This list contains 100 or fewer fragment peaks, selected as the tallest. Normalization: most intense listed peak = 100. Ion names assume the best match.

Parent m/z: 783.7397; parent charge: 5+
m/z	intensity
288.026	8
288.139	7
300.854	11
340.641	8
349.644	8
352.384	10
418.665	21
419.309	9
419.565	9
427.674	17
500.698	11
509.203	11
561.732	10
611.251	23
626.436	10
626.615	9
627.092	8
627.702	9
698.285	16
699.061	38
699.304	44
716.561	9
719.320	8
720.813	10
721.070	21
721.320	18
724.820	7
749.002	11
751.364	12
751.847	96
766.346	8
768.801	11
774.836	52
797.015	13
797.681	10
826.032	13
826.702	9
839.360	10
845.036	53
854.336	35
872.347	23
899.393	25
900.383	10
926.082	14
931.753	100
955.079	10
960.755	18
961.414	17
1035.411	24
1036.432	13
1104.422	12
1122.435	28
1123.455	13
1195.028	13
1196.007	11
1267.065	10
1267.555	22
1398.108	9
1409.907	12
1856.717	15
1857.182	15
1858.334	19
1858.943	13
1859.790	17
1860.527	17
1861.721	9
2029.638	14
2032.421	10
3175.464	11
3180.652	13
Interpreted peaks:
y13: 1267.555
y22^3: 749.002
y24^2: 1195.028
y24^3: 797.015
y25^3: 826.032
y26^2: 1267.065
y26^3: 845.036
y27^3: 899.393
y28^3: 931.753
y29^3: 960.755
b7: 611.251
b8: 698.285
b8^2: 349.644
b10: 872.347
b11: 1035.411
b12: 1122.435
b12^2: 561.732
b8-18^2: 340.641
b10-18: 854.336
b10-18^2: 427.674
b11-18^2: 509.203
b12-18: 1104.422
Proposed sequence: HGSGSGQSSSYSPYGSGSGWSSSRGPYESGSGHSSGLGHR (90%)
Mods: none
Elemental formula: C161H232N54O62
Monoisotopic mass: 3913.6661 Da
Precursor mass error: -1.0 ppm
Explained intensity: 40%
Cleavages seen: 11 of 39
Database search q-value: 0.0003
From protein: Hornerin (HRNR, Q86YZ3)
Location: 2424-2463
Species: Homo sapiens
Neutral mass: 3913.662 Da
Stretches of unproven order: H1-Q7, G17-S18, G19-Y27, E28-R40

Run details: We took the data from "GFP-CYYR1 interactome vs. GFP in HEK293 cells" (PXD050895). The sample analysed here came from Homo sapiens. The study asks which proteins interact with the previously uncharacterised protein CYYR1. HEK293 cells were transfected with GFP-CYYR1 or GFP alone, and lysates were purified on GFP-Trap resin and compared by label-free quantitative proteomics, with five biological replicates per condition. Recorded for this sample: strain: HEK293; material: cell lysate; extract: GFP-Trap affinity pull-down. Protein cleavage by trypsin. Fragment spectra were generated by HCD and measured on Q Exactive HF-X.